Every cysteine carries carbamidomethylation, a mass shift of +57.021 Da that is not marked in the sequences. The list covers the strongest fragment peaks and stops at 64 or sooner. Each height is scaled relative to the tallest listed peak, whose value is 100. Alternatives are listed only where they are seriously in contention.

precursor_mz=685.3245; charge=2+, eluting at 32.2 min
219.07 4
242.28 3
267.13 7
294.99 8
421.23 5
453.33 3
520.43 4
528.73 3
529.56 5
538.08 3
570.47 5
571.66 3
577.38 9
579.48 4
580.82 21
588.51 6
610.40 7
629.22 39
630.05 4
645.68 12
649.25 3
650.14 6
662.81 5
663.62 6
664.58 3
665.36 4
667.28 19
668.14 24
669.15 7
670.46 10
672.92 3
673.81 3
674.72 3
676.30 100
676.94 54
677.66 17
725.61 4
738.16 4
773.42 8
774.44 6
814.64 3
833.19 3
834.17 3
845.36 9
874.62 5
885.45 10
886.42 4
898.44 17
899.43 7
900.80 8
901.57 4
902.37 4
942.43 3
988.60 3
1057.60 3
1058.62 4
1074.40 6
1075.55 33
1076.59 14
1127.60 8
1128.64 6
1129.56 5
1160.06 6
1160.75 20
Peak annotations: y5 (610.40), y6 +Y (773.42), y8 +NT (988.60), y9 +S (1075.55), b2 +YM (294.99), y9-H2O (1057.60), a2 (267.13), precursor-H2O^2 (676.30), y9 13C (1076.59)
Ranked matches:
- YMSNTYEQLSK(+6) (leaning, 75%)
Precursor neutral mass: 1368.634 Da

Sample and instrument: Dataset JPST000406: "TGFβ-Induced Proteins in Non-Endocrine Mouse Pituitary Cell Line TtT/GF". The biological source of the sample is Mus musculus. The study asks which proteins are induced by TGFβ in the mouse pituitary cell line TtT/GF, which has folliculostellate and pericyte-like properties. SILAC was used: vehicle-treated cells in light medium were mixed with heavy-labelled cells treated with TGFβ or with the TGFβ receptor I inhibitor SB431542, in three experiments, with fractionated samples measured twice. The sample: strain: TtT/GF; material: cultured cells; silac mix: vehicle (light) and TGFβ (heavy); fraction: fraction 10. The peptides come from proteins digested with trypsin. The instrument in this experiment was LTQ Orbitrap. Fragments were measured at unit resolution, so match them within 0.5 m/z.